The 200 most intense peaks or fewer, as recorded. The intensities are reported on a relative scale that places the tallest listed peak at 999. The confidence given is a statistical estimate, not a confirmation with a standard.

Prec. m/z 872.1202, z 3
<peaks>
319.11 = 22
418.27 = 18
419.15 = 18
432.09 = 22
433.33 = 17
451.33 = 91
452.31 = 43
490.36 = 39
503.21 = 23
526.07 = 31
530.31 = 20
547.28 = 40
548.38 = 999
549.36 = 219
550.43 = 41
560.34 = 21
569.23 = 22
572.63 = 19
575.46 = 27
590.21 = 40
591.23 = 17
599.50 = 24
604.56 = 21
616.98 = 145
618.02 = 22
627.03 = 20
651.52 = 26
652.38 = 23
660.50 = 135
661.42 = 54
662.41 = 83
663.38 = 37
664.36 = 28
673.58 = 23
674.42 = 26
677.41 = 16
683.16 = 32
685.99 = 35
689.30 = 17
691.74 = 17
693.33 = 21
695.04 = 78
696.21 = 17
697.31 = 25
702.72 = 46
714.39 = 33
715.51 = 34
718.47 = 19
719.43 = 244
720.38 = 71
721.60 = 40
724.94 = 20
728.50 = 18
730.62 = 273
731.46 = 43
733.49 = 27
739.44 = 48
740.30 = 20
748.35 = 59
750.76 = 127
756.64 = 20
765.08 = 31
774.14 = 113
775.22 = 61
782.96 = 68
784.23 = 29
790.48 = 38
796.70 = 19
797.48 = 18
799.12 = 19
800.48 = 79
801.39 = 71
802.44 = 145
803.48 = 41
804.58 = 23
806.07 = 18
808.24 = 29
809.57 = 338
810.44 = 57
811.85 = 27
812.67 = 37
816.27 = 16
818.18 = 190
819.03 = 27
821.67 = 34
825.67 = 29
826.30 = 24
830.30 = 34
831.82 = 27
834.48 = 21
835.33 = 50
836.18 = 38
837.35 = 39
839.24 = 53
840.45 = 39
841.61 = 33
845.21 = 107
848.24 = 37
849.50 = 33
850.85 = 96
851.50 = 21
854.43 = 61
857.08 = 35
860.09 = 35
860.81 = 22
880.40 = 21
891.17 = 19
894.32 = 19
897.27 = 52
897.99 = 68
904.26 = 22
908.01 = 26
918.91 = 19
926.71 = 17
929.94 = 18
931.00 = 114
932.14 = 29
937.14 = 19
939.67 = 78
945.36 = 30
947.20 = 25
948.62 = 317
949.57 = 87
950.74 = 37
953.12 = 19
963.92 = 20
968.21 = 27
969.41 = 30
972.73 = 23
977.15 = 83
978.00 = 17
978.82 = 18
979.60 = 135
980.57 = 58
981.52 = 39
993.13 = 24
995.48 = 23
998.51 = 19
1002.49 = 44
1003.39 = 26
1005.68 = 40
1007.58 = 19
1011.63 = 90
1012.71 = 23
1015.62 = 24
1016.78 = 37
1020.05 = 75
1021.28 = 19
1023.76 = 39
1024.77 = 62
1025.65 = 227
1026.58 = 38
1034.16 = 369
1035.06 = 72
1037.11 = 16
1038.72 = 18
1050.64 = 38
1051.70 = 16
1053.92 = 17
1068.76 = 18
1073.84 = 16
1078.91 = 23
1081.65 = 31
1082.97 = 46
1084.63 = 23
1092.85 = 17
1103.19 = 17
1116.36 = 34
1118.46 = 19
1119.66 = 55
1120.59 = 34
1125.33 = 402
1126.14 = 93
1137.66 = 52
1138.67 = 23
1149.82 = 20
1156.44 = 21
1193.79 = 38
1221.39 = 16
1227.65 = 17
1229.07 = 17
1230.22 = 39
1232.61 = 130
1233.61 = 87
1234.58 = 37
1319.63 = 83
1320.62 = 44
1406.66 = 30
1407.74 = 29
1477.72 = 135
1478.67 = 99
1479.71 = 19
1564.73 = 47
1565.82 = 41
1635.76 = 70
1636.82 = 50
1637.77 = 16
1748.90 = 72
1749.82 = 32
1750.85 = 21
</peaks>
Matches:
- [TMTpro]-FFDSFGNLSSASAIM[Oxidation]GNPK[TMTpro]	99%
Chemical formula: C105[13C]14H182N24[15N]4O35S
Mass error: -0.2 ppm
Matched intensity: 45%
Assigned peaks: 451.33 [y1] | 548.38 [y2] | 549.36 [y2 M+1] | 616.98 [b8^2] | 660.50 [b9^2] | 662.41 [y3] | 663.38 [y3 M+1] | 714.39 [b3] | 719.43 [y4] | 720.38 [y4 M+1] | 730.62 [b11-H2O^2] | 774.14 [b12-H2O^2] | 809.57 [b13-H2O^2] | 818.18 [b13^2] | 948.62 [b15^2] | 977.15 [b16^2] | 979.60 [y6] | 980.57 [y6 M+1] | 1034.16 [b17^2] | 1050.64 [y7] | 1051.70 [y7 M+1] | 1137.66 [y8] | 1138.67 [y8 M+1] | 1232.61 [b8] | 1233.61 [b8 M+1] | 1319.63 [b9] | 1320.62 [b9 M+1] | 1406.66 [b10] | 1407.74 [b10 M+1] | 1477.72 [b11] | 1478.67 [b11 M+1] | 1564.73 [b12] | 1565.82 [b12 M+1] | 1635.76 [b13] | 1636.82 [b13 M+1] | 1748.90 [b14] | 1749.82 [b14 M+1]

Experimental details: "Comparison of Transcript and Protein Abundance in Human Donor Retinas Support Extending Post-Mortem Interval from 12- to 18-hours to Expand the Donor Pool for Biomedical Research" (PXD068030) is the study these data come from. The sample under study is from Homo sapiens. Sample details: material: retina (macular punch inferior to fovea); mixed in multiplex: post-mortem interval 12 h and 18 h, 7 donors; fraction: high pH fraction 33% acetonitrile. Peptides were produced with trypsin as the protease. How were the spectra acquired? On Orbitrap Eclipse, using CID. The fragment scans are low resolution (about ±0.5 m/z).